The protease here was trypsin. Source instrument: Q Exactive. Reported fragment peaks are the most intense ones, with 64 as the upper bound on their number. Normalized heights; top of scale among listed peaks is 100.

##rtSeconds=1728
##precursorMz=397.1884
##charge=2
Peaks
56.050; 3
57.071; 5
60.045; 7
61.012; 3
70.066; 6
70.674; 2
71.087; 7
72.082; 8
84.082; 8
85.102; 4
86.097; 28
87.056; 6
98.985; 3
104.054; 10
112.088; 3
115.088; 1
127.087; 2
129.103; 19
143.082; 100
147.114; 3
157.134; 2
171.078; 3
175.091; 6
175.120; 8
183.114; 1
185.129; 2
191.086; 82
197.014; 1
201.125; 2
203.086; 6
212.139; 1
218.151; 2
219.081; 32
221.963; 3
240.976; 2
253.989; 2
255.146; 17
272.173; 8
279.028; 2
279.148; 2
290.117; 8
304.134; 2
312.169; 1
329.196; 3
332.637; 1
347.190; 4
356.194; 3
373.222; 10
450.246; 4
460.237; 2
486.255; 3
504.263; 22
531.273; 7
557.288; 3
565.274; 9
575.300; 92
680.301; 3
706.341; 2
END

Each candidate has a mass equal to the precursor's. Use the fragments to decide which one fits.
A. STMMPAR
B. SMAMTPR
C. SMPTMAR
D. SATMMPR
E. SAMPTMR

It's B: SMAMTPR.

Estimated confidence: 0.99
Annotated peaks:
60.05,a1
70.07,Imm-P
104.05,Imm-M
112.09,Imm-R-NH3
175.09,int. MA-CO
175.12,y1
191.09,a2
203.09,int. MA
219.08,b2
255.15,y2-NH3
272.17,y2
279.15,y5-H2O++
290.12,b3
304.13,int. AMT
356.19,y3-NH3
373.22,y3
486.26,y4-H2O
504.26,y4
557.29,y5-H2O
575.30,y5
706.34,y6